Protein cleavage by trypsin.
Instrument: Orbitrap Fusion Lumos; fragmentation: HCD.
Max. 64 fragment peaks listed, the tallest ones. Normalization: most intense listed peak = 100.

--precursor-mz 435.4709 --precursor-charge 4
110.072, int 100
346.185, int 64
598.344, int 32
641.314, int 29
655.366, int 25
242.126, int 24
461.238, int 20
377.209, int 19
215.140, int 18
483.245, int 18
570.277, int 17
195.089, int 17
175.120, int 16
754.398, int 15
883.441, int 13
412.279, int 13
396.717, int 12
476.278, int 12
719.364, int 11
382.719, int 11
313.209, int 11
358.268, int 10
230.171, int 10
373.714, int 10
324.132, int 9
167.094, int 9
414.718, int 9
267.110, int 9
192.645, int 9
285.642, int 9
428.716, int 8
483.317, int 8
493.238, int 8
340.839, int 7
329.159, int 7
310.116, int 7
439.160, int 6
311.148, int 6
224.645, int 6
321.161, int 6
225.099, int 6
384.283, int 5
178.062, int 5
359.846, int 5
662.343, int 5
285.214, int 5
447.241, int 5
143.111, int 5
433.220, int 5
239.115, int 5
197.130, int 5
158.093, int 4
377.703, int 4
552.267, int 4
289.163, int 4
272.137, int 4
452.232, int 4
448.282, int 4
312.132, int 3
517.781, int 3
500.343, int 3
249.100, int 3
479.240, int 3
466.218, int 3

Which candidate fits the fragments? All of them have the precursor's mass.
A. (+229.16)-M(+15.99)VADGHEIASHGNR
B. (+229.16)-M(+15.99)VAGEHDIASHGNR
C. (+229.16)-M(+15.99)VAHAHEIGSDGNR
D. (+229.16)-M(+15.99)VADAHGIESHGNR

Answer A: (+229.16)-M(+15.99)VADGHEIASHGNR.

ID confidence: 0.99
Ions assigned:
110.072: immonium H
346.185: y3
598.344: b4-CH4SO
641.314: y6
655.366: b5-CH4SO
242.126: y4 2+
377.209: b1
483.245: y4
570.277: y5
195.089: int(GH)
175.120: y1
754.398: y7
883.441: y8
412.279: b2-CH4SO
476.278: b2
719.364: b5
230.171: tag ion
324.132: int(GHE)
167.094: int(GH-CO)
267.110: int(HE)
285.642: y5 2+
428.716: b6 2+
483.317: b3-CH4SO
493.238: b7 2+
340.839: y9 3+
329.159: y3-NH3
310.116: int(DGH)
439.160: int(DGHE)
321.161: y6 2+
225.099: int(SH)
359.846: y10 3+
662.343: b4
433.220: y8-H2O 2+
239.115: int(HE-CO)
158.093: y1-NH3
377.703: y7 2+
552.267: y5-H2O
289.163: y2
272.137: y2-NH3
448.282: a2
249.100: int(HE-H2O)
466.218: y4-NH3